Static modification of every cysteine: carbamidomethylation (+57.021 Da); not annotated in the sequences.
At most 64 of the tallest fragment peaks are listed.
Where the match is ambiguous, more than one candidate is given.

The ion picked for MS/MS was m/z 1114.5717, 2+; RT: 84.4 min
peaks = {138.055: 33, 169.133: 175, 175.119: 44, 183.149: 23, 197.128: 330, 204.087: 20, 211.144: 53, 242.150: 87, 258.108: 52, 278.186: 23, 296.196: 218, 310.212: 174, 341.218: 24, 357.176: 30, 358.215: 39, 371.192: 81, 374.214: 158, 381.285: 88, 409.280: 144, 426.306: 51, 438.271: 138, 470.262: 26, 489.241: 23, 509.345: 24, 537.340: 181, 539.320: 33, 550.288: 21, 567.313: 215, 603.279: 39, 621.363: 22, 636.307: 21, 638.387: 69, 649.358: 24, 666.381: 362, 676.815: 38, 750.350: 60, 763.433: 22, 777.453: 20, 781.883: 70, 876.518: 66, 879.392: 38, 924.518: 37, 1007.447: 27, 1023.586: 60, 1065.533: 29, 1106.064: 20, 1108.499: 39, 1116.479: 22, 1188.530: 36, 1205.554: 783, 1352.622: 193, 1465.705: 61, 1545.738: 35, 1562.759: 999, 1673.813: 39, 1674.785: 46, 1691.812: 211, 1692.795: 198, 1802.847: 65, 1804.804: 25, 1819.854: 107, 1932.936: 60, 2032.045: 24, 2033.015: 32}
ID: VPVLQEPLFPTQENFDQAR
Est. probability: 99%
Calculated mass: 2227.1273 Da
Precursor error: +0.7 ppm
Share of listed intensity explained: 90%
Backbone bonds with an ion: 16 of 18
Protein: Protein AMBP (LOC127370529, A0A8P4GKL5)
Position in protein: 22-40
Taxon: Dicentrarchus labrax
Neutral mass: 2227.129 Da
Stretches of unproven order: V1-P2, Q17-A18
Ions assigned:
m/z 175.119: y1
m/z 374.214: y3
m/z 489.241: y4
m/z 636.307: y5
m/z 750.350: y6
m/z 879.392: y7
m/z 1007.447: y8
m/z 1108.499: y9
m/z 1205.554: y10
m/z 603.279: y10(2+)
m/z 1352.622: y11
m/z 676.815: y11(2+)
m/z 1465.705: y12
m/z 1562.759: y13
m/z 781.883: y13(2+)
m/z 1691.812: y14
m/z 1819.854: y15
m/z 1932.936: y16
m/z 197.128: b2
m/z 296.196: b3
m/z 409.280: b4
m/z 537.340: b5
m/z 666.381: b6
m/z 763.433: b7
m/z 876.518: b8
m/z 1023.586: b9
m/z 1188.530: y10-17
m/z 1545.738: y13-17
m/z 1674.785: y14-17
m/z 1802.847: y15-17
m/z 278.186: b3-18
m/z 649.358: b6-17
m/z 169.133: a2
m/z 381.285: a4
m/z 509.345: a5
m/z 638.387: a6
m/z 1106.064: precursor-17(2+)
m/z 183.149: internal PL-28
m/z 211.144: internal PL
m/z 242.150: internal LQ
m/z 258.108: internal QE
m/z 310.212: internal PVL
m/z 341.218: internal VLQ
m/z 358.215: internal PLF
m/z 371.192: internal LQE
m/z 438.271: internal PVLQ
m/z 470.262: internal VLQE
m/z 567.313: internal PVLQE

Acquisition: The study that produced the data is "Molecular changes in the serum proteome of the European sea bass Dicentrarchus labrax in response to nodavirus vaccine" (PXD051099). Species: Dicentrarchus labrax. Recorded for this sample: material: blood serum. The protease used was trypsin. The mass spectrometer was Orbitrap Exploris 480.